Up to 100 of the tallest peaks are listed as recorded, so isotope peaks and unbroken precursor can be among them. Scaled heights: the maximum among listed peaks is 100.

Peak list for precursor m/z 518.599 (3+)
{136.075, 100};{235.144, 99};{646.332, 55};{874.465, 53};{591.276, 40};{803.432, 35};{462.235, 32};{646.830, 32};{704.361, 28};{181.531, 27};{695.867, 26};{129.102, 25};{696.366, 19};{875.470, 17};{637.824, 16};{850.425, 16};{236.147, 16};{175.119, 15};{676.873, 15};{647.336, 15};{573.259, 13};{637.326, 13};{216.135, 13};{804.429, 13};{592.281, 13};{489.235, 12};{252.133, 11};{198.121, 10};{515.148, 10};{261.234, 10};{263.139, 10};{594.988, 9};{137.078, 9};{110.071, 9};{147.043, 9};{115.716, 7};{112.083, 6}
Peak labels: 175.12 [y(1) +R] | 462.24 [y(4) +TAD] | 591.28 [y(5) +E] | 704.36 [y(6) +I] | 803.43 [y(7) +V] | 874.47 [y(8) +A] | 646.33 [y(12)++] | 695.87 [y(13)++ +V] | 263.14 [b(2) +YV] | 850.43 [b(8)] | 573.26 [y(5)-H2O] | 637.33 [y(12)-H2O++] | 637.82 [y(12)-NH3++] | 235.14 [a(2)] | 216.14 [SK internal] | 136.08 [imm. Y] | 137.08 [imm. Y isotope] | 236.15 [a(2) isotope] | 592.28 [y(5) isotope] | 646.83 [y(12)++ isotope] | 647.34 [y(12)++ 2nd isotope] | 696.37 [y(13)++ isotope] | 804.43 [y(7) isotope] | 875.47 [y(8) isotope]
Peptide: YVDSSKAVIETADR
Certainty: confident
Modified residues: none; Molecular formula: C66H108N18O25; Calculated monoisotopic mass: 1552.7733 Da; Matched intensity: 81%; Cleavages seen: 8 of 13; Protein match: Peptidyl-prolyl cis-trans isomerase D (PPID, Q08752); Species: Homo sapiens

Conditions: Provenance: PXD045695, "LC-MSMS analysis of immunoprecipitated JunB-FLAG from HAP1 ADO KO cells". The origin of the sample is Homo sapiens. Sample details: strain: HAP1; material: cells; genotype: ADO knockout, transfected with JUNB-FLAG plasmid; health: chronic myelogenous leukemia derived cell line; treatment: non-targeting control siRNA; dose: 25 nM siRNA; medium: IMDM; extract: JUNB-FLAG immunoprecipitation (Flag-Trap), Arg-C digest. Instrument: Orbitrap Eclipse (fragmentation by HCD).